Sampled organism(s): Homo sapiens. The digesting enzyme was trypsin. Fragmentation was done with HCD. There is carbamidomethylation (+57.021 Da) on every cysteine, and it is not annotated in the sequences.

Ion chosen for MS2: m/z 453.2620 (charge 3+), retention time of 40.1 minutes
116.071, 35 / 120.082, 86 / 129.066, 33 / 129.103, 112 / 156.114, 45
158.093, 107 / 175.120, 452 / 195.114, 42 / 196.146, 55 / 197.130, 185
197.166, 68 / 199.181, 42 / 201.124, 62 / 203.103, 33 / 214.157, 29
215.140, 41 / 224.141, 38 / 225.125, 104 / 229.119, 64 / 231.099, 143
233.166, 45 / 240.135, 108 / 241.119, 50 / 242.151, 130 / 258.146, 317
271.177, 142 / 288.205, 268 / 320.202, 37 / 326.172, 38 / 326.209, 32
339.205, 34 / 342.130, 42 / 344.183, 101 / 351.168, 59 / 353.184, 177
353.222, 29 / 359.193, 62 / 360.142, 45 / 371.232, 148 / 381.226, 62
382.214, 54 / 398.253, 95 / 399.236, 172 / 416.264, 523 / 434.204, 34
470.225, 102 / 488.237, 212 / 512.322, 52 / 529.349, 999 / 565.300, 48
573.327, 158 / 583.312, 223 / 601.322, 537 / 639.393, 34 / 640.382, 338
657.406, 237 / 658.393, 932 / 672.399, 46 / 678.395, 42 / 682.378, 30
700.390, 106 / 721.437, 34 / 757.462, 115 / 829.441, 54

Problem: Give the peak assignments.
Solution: y1 at 175.120, y2 at 288.205, y3 at 416.264, y4 at 529.349, y5 at 658.393, y6 at 757.462, b2 at 258.146, b3 at 359.193, b4 at 488.237, b5 at 601.322, b6 at 700.390, b7 at 829.441, y1-NH3 at 158.093, y2-NH3 at 271.177, y3-H2O at 398.253, y3-NH3 at 399.236, y4-NH3 at 512.322, b2-H2O at 240.135, b2-NH3 at 241.119, b4-H2O at 470.225, b5-H2O at 583.312, b6-H2O at 682.378, a5 at 573.327, a6 at 672.399, VQ[Deamidated]-CO internal at 201.124, ET-CO internal at 203.103, LQ-CO internal at 214.157, VQ[Deamidated] internal at 229.119, ET internal at 231.099, LQ internal at 242.151, TEI-H2O internal at 326.172, ETE-H2O internal at 342.130, TEI internal at 344.183, ETE internal at 360.142

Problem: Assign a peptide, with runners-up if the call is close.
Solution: KETEIVQ[Deamidated]LQIR, 99%

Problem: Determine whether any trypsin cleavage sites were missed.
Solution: No cut occurred after K1, so the count is 1.

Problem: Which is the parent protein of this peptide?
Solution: Kinesin-like protein KIF16B (KIF16B, Q96L93), residues 642 to 652.

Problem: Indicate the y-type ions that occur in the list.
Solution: y1, y2, y3, y4, y5 and y6.